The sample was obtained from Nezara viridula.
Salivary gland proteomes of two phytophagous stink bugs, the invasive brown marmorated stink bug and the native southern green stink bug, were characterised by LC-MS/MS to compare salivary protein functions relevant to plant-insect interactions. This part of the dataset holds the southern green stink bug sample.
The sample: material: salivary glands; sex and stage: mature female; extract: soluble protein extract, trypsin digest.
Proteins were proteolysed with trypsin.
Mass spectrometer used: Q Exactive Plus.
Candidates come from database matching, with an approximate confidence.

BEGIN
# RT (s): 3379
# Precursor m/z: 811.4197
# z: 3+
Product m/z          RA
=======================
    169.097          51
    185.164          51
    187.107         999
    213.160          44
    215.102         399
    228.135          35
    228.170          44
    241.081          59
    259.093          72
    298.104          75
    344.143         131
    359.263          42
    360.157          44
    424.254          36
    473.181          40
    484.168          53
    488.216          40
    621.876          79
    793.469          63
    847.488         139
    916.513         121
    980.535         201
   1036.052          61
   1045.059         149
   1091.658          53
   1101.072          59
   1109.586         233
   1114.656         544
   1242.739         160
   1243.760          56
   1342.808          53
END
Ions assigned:
y(3)	359.263
y(7)	847.488
y(7)(2+)	424.254
y(10)	1114.656
y(11)	1242.739
y(11)(2+)	621.876
y(14)(2+)	793.469
y(16)(2+)	916.513
y(18)(2+)	980.535
y(19)(2+)	1045.059
y(20)(2+)	1109.586
b(2)	215.102
b(3)	344.143
b(4)	473.181
y(19)-H2O(2+)	1036.052
y(20)-NH3(2+)	1101.072
a(2)	187.107
int. VL-CO	185.164
int. VL	213.160
int. VK	228.170
int. EE-H2O	241.081
int. EE	259.093
int. DML	360.157
Best candidate: DVEEGADMLMVKPGLPYLDVLK [fairly confident, 90%]
PTMs: none; Elemental formula: C109H178N24O34S2; Calculated mass: 2431.2379 Da; Precursor mass error: -0.2 ppm; Bonds covered: 9 of 21; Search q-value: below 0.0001; Source protein: Delta-aminolevulinic acid dehydratase (NEZAVI_LOCUS11759, A0A9P0MTT7); Residues: 245-266; Protein's organism: Nezara viridula; Order taken from the database: D1-V2, G5-A6, D7-M8, L9-V11, P13-L15, P16-D19, V20-K22